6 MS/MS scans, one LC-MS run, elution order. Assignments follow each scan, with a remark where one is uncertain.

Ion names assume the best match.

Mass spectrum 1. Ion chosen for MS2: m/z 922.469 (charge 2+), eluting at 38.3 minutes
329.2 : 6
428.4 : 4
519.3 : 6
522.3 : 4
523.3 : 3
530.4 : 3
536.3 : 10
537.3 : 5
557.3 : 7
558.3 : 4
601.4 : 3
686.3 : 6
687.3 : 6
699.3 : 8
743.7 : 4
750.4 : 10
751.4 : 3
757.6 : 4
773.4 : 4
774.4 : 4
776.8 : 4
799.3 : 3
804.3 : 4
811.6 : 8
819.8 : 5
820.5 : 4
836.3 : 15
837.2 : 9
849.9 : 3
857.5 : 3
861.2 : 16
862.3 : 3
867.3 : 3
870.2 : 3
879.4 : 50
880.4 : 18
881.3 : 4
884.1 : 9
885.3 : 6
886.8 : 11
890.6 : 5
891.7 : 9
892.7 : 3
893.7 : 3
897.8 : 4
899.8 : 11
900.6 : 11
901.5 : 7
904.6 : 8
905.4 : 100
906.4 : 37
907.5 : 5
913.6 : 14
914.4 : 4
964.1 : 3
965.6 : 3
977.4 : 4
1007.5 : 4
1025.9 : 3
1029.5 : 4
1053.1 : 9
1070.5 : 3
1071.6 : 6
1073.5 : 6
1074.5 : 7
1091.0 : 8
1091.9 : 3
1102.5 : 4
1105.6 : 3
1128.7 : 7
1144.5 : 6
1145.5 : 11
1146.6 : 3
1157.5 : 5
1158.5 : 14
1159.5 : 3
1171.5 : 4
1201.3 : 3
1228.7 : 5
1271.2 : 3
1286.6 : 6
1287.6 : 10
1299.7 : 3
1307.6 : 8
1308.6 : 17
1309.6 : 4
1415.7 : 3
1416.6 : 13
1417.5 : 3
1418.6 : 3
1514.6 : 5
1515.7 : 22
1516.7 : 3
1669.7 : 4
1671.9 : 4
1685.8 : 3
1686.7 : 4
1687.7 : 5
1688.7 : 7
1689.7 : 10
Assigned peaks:
- y_4, 536.3
- y_5, 699.3
- y_7, 884.1
- y_8, 1070.5
- y_9, 1157.5
- y_10, 1286.6
- y_11, 1415.7
- y_12, 1514.6
- b_1, 329.2
- b_2, 428.4
- b_3, 557.3
- b_4, 686.3
- b_5, 773.4
- b_7, 1073.5
- b_8, 1144.5
- b_9, 1307.6
- y_4-NH3, 519.3
- y_7-NH3, 867.3
- y_7 isotope, 885.3
Proposed sequence: (+229.16)-VVEESWNAYPYTR at M+1
Confidence: possible
Other possibilities: (+229.16)-VVEESWN(+0.98)AYPYTR [unlikely]
A deamidated peptide is hard to tell from a heavier isotope of the unmodified one.
Organism: Mus musculus

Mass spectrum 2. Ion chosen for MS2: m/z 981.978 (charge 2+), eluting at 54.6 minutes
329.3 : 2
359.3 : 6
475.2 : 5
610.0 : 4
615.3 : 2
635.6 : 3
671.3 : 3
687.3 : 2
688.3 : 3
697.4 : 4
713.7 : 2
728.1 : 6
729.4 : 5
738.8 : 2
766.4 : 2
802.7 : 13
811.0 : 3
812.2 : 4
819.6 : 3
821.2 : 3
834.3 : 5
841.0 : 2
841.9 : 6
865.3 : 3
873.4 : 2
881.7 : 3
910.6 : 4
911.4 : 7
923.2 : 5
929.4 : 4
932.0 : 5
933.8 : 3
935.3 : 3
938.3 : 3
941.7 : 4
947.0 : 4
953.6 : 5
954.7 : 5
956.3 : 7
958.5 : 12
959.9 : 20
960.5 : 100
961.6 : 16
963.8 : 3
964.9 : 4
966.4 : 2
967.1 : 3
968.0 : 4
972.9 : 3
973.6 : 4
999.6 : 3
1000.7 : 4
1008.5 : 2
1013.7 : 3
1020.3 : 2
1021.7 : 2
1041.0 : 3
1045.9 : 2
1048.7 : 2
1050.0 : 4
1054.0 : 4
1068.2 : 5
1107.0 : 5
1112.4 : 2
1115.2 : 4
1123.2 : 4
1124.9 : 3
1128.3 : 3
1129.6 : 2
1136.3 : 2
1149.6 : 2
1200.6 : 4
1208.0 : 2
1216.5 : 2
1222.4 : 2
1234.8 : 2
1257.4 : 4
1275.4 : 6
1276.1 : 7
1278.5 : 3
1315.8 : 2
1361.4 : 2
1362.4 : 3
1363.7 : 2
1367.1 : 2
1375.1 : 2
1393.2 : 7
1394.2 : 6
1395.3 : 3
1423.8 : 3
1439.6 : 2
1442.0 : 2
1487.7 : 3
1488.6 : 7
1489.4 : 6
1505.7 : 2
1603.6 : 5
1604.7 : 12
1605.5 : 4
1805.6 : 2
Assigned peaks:
- y_3, 475.2
- y_5, 687.3
- y_6, 834.3
- y_8, 1020.3
- y_14, 1603.6
- y_14^2, 802.7
- b_1, 359.3
- b_12, 1487.7
- y_13-H2O, 1488.6
Proposed sequence: (+229.16)-EPGPMSNSVFPDNWR at M+1
Confidence: possible

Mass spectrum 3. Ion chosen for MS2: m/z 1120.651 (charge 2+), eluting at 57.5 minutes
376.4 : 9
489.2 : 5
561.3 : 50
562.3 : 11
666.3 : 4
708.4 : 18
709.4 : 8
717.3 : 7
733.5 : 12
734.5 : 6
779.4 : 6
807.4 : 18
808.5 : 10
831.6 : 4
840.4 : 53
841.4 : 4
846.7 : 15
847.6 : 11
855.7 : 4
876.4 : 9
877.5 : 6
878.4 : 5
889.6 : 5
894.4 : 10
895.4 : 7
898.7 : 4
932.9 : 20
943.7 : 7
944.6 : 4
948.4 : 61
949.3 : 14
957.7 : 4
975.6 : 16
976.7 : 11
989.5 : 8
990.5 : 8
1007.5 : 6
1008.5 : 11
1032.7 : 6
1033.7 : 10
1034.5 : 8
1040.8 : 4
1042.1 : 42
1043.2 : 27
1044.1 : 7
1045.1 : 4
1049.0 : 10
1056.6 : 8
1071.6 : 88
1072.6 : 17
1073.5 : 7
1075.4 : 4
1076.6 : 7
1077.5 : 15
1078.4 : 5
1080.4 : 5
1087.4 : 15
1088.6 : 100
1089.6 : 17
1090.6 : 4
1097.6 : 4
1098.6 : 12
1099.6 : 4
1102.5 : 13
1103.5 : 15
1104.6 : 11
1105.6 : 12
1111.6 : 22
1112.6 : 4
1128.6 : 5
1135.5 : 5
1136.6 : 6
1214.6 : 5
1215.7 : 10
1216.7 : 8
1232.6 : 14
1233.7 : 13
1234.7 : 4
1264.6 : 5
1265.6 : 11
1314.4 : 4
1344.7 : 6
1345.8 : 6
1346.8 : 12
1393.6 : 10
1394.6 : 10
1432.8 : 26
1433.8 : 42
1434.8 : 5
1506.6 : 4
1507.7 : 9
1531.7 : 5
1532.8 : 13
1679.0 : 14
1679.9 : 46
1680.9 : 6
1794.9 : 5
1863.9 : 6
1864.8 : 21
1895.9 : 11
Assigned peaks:
- y_1, 376.4
- y_2, 733.5
- y_3, 846.7
- y_4, 975.6
- y_6, 1232.6
- y_8, 1432.8
- y_10, 1679.0
- y_10^2, 840.4
- y_12^2, 948.4
- b_3, 561.3
- b_4, 708.4
- b_5, 807.4
- b_6, 894.4
- b_7, 1007.5
- b_8, 1135.5
- b_9, 1264.6
- b_10, 1393.6
- b_11, 1506.6
- b_12, 1863.9
- y_4-H2O, 957.7
- y_6-H2O, 1214.6
- y_6-NH3, 1215.7
- b_6-H2O, 876.4
- b_7-H2O, 989.5
- a_5, 779.4
- b_3 isotope, 562.3
- b_4 isotope, 709.4
- y_2 isotope, 734.5
- b_5 isotope, 808.5
- b_6-H2O isotope, 877.5
- b_6 isotope, 895.4
- y_4 isotope, 976.7
- y_6-NH3 isotope, 1216.7
- y_6 isotope, 1233.7
- b_10 isotope, 1394.6
Proposed sequence: (+229.16)-DTDFVSLQEELK(+229.16)K(+229.16) at M+1
Confidence: probable
PTMs: a TMT 6/10/11-plex tag on the N-terminus, a TMT 6/10/11-plex tag on K12 and a TMT 6/10/11-plex tag on K13; Cleavages seen: 11 of 12; Organism: Mus musculus

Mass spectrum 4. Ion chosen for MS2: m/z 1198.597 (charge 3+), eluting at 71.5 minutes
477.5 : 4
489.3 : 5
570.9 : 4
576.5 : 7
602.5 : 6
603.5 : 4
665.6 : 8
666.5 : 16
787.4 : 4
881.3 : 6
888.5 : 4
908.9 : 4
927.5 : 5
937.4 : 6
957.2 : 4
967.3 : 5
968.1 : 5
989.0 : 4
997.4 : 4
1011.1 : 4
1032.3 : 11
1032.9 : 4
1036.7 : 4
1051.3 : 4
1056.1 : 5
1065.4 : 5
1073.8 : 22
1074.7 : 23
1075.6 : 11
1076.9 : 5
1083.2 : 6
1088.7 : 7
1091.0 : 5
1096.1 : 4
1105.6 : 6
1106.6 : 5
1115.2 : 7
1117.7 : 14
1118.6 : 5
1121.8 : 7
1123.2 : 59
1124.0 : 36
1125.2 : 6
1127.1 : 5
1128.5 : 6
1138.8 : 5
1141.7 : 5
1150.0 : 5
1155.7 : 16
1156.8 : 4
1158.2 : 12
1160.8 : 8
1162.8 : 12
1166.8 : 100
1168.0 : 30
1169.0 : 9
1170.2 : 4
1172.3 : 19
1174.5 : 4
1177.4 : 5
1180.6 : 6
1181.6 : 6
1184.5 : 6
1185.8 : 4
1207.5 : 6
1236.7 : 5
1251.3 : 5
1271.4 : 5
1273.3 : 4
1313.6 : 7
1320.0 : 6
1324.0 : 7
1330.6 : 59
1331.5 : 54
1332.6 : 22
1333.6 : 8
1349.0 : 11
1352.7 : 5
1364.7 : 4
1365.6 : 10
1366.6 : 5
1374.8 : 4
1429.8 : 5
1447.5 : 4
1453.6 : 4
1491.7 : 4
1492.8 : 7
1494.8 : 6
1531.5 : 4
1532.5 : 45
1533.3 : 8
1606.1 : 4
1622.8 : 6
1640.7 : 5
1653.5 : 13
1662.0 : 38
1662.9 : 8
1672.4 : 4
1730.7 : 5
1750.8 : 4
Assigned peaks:
- y_6, 888.5
- y_10, 1330.6
- y_18^2, 1115.2
- y_27^2, 1653.5
- b_7, 937.4
- b_10, 1364.7
- b_11, 1492.8
- b_16^2, 1032.3
- y_19-H2O^2, 1162.8
- b_13-H2O, 1730.7
- b_18-H2O^2 or b_8, 1123.2
- y_10 isotope, 1331.5
Proposed sequence: (+229.16)-GGVYAEMWQLQQQGQETVPEESK(+229.16)PQDTA at M+1
Confidence: unlikely
Other possibilities: (+229.16)-GGVYAEMWQLQQQGQ(+0.98)ETVPEESK(+229.16)PQDTA [unlikely]; (+229.16)-GGVYAEMWQLQQQ(+0.98)GQETVPEESK(+229.16)PQDTA [unlikely]
A deamidated peptide is hard to tell from a heavier isotope of the unmodified one.

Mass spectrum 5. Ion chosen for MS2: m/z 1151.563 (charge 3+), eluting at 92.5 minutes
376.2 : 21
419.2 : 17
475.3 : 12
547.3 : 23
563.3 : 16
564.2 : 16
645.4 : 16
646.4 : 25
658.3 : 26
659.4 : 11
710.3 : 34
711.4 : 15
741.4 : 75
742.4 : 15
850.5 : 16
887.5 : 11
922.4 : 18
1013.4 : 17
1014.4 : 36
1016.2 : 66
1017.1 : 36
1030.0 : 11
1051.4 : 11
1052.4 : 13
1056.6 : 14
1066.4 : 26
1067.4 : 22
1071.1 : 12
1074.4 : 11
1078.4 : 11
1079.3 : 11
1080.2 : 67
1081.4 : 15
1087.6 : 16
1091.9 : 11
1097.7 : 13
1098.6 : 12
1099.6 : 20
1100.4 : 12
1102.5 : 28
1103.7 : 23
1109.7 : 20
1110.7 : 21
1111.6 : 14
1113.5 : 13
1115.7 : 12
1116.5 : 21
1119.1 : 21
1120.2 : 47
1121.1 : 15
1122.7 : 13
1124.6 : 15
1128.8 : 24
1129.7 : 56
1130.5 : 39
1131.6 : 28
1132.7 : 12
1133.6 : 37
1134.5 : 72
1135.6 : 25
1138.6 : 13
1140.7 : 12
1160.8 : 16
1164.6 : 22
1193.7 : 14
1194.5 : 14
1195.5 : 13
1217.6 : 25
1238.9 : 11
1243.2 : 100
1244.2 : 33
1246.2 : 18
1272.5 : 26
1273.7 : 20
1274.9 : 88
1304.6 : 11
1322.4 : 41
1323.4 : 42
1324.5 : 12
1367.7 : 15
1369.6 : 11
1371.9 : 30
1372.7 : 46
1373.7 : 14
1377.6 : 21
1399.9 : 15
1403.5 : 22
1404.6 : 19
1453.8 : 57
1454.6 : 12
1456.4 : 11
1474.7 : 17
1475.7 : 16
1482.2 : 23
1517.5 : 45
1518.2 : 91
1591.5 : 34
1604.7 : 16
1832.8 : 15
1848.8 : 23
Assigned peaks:
- y_3, 419.2
- y_5, 547.3
- y_6, 710.3
- y_9, 1066.4
- y_10, 1194.5
- y_16, 1848.8
- b_8, 1102.5
- b_10, 1272.5
- b_12, 1474.7
- b_17^2, 1016.2
- b_19^2, 1129.7
- b_20^2, 1193.7
- b_23^2, 1371.9
- b_26^2, 1517.5
- y_11-H2O, 1304.6
- b_18-H2O^2, 1056.6
- b_22^2 or y_11, 1322.4
- y_6 isotope, 711.4
- y_9 isotope, 1067.4
- b_8 isotope, 1103.7
- b_10 isotope, 1273.7
- b_12 isotope, 1475.7
Proposed sequence: (+229.16)-VAEDLESEGLMAEEVQAVQQQEVYGAM(+15.99)PR at M+1
Confidence: likely
Other possibilities: (+229.16)-VAEDLESEGLMAEEVQAVQQQEVYGAMP(+15.99)R at M+1 [unlikely]
The doubt is over which residue is modified.
Organism: Mus musculus

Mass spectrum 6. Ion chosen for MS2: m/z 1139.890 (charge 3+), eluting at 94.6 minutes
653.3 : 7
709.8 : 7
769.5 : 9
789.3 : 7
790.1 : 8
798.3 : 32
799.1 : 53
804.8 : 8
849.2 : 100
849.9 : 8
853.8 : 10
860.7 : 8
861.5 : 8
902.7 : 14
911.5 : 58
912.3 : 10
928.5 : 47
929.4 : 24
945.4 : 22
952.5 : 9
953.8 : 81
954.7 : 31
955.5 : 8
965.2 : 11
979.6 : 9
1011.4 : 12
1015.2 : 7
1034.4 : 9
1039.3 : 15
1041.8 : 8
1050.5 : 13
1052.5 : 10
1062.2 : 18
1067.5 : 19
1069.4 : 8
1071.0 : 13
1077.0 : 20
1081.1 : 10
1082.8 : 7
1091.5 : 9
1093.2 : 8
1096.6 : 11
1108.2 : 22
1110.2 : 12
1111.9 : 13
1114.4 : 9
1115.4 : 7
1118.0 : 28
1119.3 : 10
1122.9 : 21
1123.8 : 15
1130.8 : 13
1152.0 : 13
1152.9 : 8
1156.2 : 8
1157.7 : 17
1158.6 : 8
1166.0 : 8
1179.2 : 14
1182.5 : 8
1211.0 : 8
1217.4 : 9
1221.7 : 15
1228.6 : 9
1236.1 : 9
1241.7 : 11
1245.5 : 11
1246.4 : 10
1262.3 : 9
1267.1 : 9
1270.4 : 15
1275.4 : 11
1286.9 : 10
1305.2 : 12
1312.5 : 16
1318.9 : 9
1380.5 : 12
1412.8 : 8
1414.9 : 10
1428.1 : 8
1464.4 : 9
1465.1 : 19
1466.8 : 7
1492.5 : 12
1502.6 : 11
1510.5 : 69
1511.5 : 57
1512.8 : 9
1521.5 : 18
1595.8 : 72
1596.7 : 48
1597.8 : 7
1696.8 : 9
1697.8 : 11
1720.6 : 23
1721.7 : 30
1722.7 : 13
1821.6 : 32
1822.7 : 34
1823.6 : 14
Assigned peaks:
- y_6, 928.5
- y_8, 1157.7
- y_11, 1595.8
- y_11^2, 798.3
- y_12, 1696.8
- y_12^2, 849.2
- y_14^2, 953.8
- y_16^2, 1062.2
- b_8, 1067.5
- b_12^2, 804.8
- b_13, 1721.7
- b_17^2, 1130.8
- b_19^2, 1245.5
- b_23^2, 1465.1
- b_24-H2O^2, 1512.8
- y_6-NH3 or b_14^2, 911.5
- y_6 isotope, 929.4
- y_8 isotope, 1158.6
- y_11 isotope, 1596.7
- y_12 isotope, 1697.8
- b_13 isotope, 1722.7
Proposed sequence: (+229.16)-ASGDYDNDC(+125.05)TN(+0.98)PITPLC(+125.05)TQPDQVIK(+229.16)
Confidence: possible
Other possibilities: (+229.16)-ASGDYDNDC(+125.05)TNPITPLC(+125.05)TQPDQVIK(+229.16) at M+1 [unlikely]
A deamidated peptide is hard to tell from a heavier isotope of the unmodified one.
Organism: Mus musculus

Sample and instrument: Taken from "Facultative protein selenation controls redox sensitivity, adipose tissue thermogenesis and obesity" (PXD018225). The material is from Mus musculus. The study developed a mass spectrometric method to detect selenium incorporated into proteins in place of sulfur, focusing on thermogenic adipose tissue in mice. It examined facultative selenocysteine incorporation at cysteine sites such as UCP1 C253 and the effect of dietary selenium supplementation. Cleaved with trypsin. Mass spectrometer: LTQ Orbitrap Velos. Fragmentation method: CID. The fragment scans are low resolution (about ±0.5 m/z).